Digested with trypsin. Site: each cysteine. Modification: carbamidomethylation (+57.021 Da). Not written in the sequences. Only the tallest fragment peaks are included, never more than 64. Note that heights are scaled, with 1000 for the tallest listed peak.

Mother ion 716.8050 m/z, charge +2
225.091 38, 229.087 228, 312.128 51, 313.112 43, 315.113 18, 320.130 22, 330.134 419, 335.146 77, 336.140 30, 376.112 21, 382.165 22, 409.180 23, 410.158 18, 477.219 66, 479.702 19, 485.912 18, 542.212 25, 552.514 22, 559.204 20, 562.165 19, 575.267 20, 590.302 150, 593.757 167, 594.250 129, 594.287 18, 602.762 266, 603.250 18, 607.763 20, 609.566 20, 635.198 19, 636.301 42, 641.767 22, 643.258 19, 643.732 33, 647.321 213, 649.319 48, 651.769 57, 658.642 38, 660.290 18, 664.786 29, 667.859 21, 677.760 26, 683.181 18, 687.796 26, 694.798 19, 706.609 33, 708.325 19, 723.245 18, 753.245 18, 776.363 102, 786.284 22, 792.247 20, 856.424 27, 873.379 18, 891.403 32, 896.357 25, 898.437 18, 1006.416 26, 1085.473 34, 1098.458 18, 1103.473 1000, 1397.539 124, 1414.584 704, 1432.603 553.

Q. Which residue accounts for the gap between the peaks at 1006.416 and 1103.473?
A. The separation is 97.057, consistent with proline (P) at residue mass 97.053.

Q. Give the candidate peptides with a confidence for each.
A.
  NNTPDDEGLAACR: 0.99

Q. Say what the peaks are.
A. 229.09 is b2; 312.13 is b3-H2O; 313.11 is b3-NH3; 330.13 is b3; 335.15 is y2; 409.18 is b4-H2O; 410.16 is b4-NH3; 477.22 is y4; 542.21 is b5; 590.30 is y5; 593.76 is y11-H2O^2; 594.25 is y11-NH3^2; 602.76 is y11^2; 647.32 is y6; 776.36 is y7; 786.28 is b7; 873.38 is y8-H2O; 1006.42 is y9; 1098.46 is b11; 1103.47 is y10; 1432.60 is p

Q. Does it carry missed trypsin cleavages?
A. None present.

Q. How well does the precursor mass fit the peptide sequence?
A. Error in ppm: -6.6 (calculated m/z 716.8097).